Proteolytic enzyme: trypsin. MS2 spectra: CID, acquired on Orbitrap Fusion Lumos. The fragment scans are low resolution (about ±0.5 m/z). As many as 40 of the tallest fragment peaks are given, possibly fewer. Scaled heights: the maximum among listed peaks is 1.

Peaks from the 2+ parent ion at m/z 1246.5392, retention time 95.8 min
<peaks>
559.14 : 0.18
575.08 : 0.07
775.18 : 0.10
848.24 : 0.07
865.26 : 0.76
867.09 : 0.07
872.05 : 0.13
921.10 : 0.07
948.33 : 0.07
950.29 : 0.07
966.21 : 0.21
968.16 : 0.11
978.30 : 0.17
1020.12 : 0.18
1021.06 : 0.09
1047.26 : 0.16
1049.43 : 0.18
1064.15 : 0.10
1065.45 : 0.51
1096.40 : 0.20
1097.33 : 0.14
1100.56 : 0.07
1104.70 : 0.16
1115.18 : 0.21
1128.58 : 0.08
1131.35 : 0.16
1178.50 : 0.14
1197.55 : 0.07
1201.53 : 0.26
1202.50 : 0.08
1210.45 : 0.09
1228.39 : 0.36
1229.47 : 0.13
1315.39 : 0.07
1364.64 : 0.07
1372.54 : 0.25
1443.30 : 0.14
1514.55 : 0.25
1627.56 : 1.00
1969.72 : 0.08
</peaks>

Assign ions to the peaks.
ion	m/z
y7	865.26
y8 +L	978.30
y9 +A	1049.43
y10 +E	1178.50
y12 +GH	1372.54
b5	575.08
b12	1443.30
b13 +A	1514.55
b14 +L	1627.56
b17 +PMN	1969.72
y7-NH3	848.24
y16-H2O 2+	950.29
b7-H2O	872.05
b19-H2O 2+	1100.56

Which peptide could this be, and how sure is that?
[Gln->pyro-Glu]-QGDQYSC[Nethylmaleimide]MVGHEALPMNFTQK
Match probability: 0.99

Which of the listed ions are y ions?
y7, y8, y9, y10 and y12.

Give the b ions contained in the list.
b5, b12, b13, b14 and b17.